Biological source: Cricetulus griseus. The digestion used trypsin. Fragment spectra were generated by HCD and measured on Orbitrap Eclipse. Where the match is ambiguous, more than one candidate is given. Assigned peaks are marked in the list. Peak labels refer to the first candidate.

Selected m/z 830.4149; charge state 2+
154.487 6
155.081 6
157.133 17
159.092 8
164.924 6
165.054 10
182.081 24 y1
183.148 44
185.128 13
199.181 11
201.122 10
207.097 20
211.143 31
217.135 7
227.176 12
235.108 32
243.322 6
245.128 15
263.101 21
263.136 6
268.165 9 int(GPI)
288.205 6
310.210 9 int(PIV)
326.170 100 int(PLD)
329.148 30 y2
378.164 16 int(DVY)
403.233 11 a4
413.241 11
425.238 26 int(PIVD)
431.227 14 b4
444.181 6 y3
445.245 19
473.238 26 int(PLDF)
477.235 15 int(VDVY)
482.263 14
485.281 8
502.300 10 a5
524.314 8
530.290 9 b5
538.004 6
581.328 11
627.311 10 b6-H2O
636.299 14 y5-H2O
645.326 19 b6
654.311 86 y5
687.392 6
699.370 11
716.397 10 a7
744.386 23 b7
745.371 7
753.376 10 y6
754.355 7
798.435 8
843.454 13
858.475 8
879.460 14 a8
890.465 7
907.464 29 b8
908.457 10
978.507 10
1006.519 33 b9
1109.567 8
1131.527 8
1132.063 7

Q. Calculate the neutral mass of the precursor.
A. 1658.815 Da, obtained as 2 × (m/z − 1.00728).

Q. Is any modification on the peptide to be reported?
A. None.

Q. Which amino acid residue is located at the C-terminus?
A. Tyrosine (Y).

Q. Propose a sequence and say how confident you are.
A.
  YGPIVDVYVPLDFY: secure, 99%

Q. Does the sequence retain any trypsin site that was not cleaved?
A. No missed sites.

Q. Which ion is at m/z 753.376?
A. The peak at m/z 753.376 is the ion y6, which here means the last 6 residues (VPLDFY), charge 1+.

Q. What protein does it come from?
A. Serine/arginine-rich splicing factor 10 (Srsf10, A0A9J7JE67), residues 33 to 46.